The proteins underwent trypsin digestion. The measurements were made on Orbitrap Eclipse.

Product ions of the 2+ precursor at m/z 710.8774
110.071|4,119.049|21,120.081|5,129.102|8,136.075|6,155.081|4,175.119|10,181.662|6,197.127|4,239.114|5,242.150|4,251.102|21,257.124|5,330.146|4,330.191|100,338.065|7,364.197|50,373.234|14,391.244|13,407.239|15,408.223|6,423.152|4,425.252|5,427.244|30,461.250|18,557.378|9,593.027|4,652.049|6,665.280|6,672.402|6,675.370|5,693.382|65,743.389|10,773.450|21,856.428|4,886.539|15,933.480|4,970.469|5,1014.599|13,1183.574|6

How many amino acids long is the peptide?
It contains 12 residues.

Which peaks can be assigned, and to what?
175.119,y1 +R
557.378,y5
672.402,y6 +D
773.450,y7 +T
886.539,y8 +I
1014.599,y9 +Q
251.102,a2
136.075,immonium Y

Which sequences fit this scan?
DYQQITDVVIAR
Conf.: 99%

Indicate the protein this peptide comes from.
NLP/P60 family protein (MT1617, Q7D8A9), residues 57 to 68.

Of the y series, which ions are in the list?
y1, y5, y6, y7, y8 and y9.

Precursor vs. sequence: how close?
The theoretical value, m/z 710.8752, yields a relative error of +3.1 ppm.

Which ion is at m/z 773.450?
The signal at m/z 773.450 corresponds to y7, namely the last 7 residues (TDVVIAR), charge 1+.